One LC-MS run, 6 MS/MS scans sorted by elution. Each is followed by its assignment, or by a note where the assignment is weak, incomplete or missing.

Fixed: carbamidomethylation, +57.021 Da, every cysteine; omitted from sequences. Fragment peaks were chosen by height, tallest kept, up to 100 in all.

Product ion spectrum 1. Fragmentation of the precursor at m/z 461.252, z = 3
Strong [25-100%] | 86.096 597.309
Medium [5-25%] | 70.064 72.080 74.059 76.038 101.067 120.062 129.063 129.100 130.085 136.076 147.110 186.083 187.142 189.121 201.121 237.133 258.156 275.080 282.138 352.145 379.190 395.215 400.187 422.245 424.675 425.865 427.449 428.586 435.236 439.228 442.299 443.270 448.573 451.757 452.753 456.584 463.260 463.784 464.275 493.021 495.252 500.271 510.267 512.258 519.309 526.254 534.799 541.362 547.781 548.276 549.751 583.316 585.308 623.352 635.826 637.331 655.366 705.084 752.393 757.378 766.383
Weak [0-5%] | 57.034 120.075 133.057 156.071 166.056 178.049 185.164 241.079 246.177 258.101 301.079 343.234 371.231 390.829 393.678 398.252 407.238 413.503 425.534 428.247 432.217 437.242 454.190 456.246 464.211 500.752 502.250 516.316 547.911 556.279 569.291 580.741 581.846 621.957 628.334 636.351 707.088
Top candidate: VHLSAEEKEAVLG
Assignment confidence: very strong, 99%
Cleavage: one end was not made by the enzyme
Annotated peaks:
Imm-V	72.08
y1	76.04
Imm-L/I	86.10
y2	189.12
b2	237.13
KEAV internal	428.25
b4	437.24
b8-NH3++	439.23
b9++	512.26
b10++	547.78
b11++	597.31
b6	637.33
b7	766.38

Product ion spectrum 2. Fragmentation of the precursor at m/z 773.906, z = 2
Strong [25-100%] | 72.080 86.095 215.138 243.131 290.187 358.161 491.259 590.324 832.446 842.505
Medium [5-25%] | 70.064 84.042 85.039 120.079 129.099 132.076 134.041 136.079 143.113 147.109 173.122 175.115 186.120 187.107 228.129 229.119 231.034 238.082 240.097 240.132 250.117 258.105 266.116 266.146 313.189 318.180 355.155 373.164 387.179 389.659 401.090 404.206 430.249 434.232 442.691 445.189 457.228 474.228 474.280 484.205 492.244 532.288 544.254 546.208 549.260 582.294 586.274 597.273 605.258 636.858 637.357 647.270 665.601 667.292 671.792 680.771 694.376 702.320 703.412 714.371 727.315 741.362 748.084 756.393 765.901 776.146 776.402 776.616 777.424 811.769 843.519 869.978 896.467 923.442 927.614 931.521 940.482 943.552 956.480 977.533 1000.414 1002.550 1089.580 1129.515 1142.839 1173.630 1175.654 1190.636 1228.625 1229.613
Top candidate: IEDVSAVEIVGGTTR via the M+1 peak
Assignment confidence: very strong, 99%
Annotated peaks:
Imm-V	72.08
Imm-L/I	86.10
y1	175.12
a2	215.14
b2	243.13
b3	358.16
y4	434.23
b4	457.23
y5-NH3	474.23
y5	491.26
b5	544.25
y6	590.32
y7	703.41
b7	714.37
y8	832.45
y9	931.52
b9	956.48
y10	1002.55
y11	1089.58

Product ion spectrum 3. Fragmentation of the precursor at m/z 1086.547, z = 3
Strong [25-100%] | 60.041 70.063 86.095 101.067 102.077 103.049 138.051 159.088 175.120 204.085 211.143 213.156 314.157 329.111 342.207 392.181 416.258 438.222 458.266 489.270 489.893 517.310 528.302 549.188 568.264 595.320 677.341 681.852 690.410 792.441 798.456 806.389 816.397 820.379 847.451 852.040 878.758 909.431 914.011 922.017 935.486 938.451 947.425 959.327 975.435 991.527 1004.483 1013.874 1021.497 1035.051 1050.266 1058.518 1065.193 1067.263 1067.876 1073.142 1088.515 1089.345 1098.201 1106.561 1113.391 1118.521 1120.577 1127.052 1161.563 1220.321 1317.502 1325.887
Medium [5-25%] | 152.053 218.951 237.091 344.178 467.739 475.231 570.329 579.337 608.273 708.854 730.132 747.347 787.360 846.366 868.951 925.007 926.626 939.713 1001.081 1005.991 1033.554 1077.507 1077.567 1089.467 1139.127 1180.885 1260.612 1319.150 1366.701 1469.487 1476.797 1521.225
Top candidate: VQDSGSFIACGSQLGTATLLEVSSGLCTLQR via the M+2 peak
Assignment confidence: strong, 85%
Annotated peaks:
Imm-L/I	86.10
y1	175.12
y3	416.26
y8++	467.74
y4	517.31
y5	677.34
y12++	681.85
b8-H2O	816.40
y7	847.45
y9-NH3	1004.48
y9	1021.50
y10	1120.58

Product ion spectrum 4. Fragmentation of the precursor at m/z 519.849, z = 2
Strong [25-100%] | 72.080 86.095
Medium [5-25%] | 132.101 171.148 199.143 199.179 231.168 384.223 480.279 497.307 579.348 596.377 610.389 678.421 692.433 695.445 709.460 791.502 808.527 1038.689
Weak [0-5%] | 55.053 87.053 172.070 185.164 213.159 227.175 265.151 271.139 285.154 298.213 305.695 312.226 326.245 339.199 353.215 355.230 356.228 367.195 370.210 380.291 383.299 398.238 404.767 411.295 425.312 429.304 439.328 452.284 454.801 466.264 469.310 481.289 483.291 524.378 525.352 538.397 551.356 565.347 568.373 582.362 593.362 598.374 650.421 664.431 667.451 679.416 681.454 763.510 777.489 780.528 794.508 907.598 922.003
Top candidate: LLGNVIVVVL
Assignment confidence: moderate, 80%
Alternatives: LLGNVLVVVL (very weak, 15%)
Mass alone cannot separate the I and L versions.
Annotated peaks, taking the likeliest candidate:
Imm-V	72.08
Imm-L/I	86.10
y1	132.10
VV-CO internal	171.15
GN internal	172.07
VV internal	199.14
a2	199.18
y2-H2O	213.16
b2	227.18
y2	231.17
GNV internal	271.14
LGN internal	285.15
VVV internal	298.21
y3-H2O	312.23
LGNV internal	384.22
b4	398.24
y4-H2O	411.30
y4	429.30
a5	469.31
b5-NH3	480.28
b5	497.31
b6-NH3	593.36
b6	610.39
b7-NH3	692.43
b7	709.46
a8	780.53
b8-NH3	791.50
b8	808.53
b9	907.60
precursor	1038.69

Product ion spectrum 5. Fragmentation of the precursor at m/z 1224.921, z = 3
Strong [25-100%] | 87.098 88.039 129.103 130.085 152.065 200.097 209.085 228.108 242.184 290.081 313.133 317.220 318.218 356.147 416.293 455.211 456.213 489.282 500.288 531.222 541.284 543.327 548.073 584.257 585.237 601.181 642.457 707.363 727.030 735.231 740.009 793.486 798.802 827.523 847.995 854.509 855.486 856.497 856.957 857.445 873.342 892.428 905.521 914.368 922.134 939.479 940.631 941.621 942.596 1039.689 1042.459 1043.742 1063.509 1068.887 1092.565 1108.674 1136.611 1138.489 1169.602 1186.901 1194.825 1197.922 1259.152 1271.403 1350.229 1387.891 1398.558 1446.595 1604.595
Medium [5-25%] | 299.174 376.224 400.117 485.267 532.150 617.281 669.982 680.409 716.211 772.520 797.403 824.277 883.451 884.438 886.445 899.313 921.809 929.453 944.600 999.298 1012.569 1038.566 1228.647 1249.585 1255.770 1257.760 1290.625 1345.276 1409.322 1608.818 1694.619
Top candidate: EPGTQAETLDSDSDGEDDVPEEVESVIGQLLVGLK via the M+2 peak
Assignment confidence: strong, 90%
Annotated peaks:
Imm-D	88.04
y1-H2O	129.10
y1-NH3	130.09
y3	317.22
y4	416.29
b6	584.26
y6	642.46
y8	827.52
y16++	855.49
y9	940.63
y10	1039.69
b10	1042.46
y12	1255.77
b14	1446.60

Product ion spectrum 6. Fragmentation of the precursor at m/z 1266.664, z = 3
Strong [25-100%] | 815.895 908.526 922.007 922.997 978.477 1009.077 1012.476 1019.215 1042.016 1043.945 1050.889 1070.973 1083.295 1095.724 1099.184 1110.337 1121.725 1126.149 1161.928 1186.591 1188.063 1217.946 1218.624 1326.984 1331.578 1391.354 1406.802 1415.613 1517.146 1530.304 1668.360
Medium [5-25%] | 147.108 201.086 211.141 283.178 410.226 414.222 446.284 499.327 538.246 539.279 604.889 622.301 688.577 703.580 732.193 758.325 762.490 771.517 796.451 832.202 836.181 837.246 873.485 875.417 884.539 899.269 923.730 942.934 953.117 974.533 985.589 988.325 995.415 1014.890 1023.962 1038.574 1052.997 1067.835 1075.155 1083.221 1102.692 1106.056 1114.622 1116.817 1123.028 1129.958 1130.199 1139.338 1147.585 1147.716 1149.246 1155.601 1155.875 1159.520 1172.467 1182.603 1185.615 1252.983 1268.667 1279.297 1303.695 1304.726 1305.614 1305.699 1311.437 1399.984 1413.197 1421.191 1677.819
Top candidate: AIKDECDADLAEALPILESALAALDTLTAQDITVVK via the M+1 peak
Assignment confidence: weak, 40%
Alternatives: RRPLPASLVLLRAGCLAMSTTFLQTSSSTFGGGSTR via the M+1 peak (very weak, 20%)
Different peptides fit this precursor.
Annotated peaks, taking the likeliest candidate:
b5-H2O	539.28
y9	974.53
b22++	1155.60
b23-NH3++	1182.60
y12	1303.70
b12	1331.58

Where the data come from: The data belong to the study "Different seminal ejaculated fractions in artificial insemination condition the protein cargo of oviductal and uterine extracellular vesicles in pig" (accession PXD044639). Material from Sus scrofa domesticus was analysed. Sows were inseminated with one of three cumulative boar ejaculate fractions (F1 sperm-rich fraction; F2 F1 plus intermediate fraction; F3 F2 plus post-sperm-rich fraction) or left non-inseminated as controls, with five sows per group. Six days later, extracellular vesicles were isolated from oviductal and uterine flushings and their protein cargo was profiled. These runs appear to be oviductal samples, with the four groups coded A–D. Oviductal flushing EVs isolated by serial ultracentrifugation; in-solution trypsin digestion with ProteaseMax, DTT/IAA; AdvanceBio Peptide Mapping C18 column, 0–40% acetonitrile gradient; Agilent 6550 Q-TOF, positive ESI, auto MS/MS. Sample conditions: strain: Large White x Landrace crossbred sows; time: day 6 after onset of estrus or insemination; method: Agilent 6550 Q-TOF, reversed-phase C18, positive ESI, auto MS/MS. Digestion: trypsin. Dissociation method: CID.